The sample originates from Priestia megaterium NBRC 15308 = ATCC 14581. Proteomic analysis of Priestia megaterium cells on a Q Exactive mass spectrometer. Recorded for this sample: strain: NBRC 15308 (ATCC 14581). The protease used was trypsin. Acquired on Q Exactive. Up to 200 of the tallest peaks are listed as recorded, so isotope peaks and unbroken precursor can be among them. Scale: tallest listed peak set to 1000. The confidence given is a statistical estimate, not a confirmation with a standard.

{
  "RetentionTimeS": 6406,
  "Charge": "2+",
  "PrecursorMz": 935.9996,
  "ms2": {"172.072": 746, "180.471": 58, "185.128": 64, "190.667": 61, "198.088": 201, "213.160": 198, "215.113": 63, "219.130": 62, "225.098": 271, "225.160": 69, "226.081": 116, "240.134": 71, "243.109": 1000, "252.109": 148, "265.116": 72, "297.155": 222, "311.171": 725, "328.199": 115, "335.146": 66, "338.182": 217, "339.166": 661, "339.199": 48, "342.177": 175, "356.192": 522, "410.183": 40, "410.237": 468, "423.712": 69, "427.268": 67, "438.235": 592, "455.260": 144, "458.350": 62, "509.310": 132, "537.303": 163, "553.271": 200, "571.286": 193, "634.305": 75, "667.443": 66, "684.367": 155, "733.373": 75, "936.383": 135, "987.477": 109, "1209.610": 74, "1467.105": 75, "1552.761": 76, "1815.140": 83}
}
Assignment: GNALVVIYEEVITNHSL (strong, 90%)
Modified residues: none
Formula: C84H135N21O27
Mass error: +0.5 ppm
Bonds covered: 6 of 16
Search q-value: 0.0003
Source protein: Membrane protein NfeD2 N-terminal transmembrane domain-containing protein (BG04_2119, A0A0B6AJA9)
Position in protein: 161-177
Protein's organism: Priestia megaterium
Measured neutral mass: 1869.985 Da
Peak annotations: 172.072 (b2), 185.128 (int. AL), 213.160 (int. LV), 215.113 (a3), 225.098 (b3-H2O), 226.081 (b3-NH3), 243.109 (b3), 252.109 (int. NH), 328.199 (a4), 338.182 (b4-H2O), 339.166 (b4-NH3), 356.192 (b4), 427.268 (a5), 438.235 (b5-NH3), 455.260 (b5), 537.303 (b6-NH3), 553.271 (y5-H2O), 571.286 (y5), 684.367 (y6)